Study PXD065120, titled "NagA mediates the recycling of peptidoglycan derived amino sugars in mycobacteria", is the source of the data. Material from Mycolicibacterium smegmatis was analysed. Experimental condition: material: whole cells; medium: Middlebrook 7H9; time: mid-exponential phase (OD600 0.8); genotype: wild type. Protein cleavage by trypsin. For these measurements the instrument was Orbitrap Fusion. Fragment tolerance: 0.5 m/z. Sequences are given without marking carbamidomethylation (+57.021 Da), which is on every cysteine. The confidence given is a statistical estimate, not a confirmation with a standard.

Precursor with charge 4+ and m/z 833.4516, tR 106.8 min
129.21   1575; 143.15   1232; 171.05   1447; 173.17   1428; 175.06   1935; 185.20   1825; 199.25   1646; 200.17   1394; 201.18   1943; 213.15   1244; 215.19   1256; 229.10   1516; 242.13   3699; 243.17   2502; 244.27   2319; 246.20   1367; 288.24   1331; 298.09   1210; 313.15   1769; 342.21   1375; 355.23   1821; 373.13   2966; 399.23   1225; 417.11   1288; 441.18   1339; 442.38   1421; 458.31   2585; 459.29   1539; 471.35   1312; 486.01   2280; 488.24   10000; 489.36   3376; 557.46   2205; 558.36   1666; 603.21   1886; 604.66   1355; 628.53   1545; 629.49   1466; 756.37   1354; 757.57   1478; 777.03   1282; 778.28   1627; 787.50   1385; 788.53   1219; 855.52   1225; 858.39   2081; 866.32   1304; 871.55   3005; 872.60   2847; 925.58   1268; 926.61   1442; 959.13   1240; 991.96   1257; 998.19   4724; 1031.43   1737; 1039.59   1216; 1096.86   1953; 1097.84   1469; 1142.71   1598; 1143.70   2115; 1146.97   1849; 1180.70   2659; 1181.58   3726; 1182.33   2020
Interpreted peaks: 175.06 -> y1 +R, 488.24 -> y4 +PSE, 603.21 -> y5 +D, 858.39 -> y8 +AAL, 777.03 -> y14^2, 1096.86 -> y21^2, 242.13 -> b3 +AGL, 442.38 -> b5 +VT, 1180.70 -> b24^2, 373.13 -> y3-H2O, 313.15 -> a4, 787.50 -> y7 or b24^3, 489.36 -> y4 M+1
Call: AGLVTSLGFGHVSGLVALVHPEAFIAALDPSER
Estimated probability: 90%
Modified residues: none; Monoisotopic mass: 3329.7772 Da; Precursor mass error: +0.0 ppm; Intensity explained: 29%; Taxon: Mycolicibacterium smegmatis; Neutral mass: 3329.777 Da